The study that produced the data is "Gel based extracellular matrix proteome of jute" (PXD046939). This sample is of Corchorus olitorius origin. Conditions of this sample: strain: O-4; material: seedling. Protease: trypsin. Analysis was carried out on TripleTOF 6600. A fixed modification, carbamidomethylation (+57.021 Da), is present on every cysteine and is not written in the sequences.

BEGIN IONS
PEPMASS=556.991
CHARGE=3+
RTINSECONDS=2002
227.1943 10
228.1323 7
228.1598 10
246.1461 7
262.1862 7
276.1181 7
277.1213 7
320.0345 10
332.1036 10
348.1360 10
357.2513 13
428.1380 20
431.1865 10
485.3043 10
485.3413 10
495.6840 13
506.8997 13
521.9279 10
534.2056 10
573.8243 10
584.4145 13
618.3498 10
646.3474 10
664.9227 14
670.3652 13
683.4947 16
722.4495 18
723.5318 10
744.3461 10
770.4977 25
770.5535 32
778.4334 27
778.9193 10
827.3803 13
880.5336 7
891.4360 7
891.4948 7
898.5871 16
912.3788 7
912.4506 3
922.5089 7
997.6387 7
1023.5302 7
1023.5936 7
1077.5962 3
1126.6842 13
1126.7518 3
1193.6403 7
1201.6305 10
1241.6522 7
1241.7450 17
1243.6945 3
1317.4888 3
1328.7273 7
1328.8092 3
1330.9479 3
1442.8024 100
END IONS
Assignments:
y_3+	357.2513
y_4+	485.3413
y_5+	584.4145
y_6+	683.4947
y_7+	770.4977
y_8+	898.5871
y_9+	997.6387
y_10+	1126.6842
y_11+	1241.7450
y_12+	1328.7273
y_13+	1442.8024
y_14++	778.4334
y_8-H2O+	880.5336
internal-IN	228.1323
internal-SDE	332.1036
Top hit: IINSDEVQSVVKPIK (99%)
Molecular formula: C74H129N19O24
Share of listed intensity explained: 43%
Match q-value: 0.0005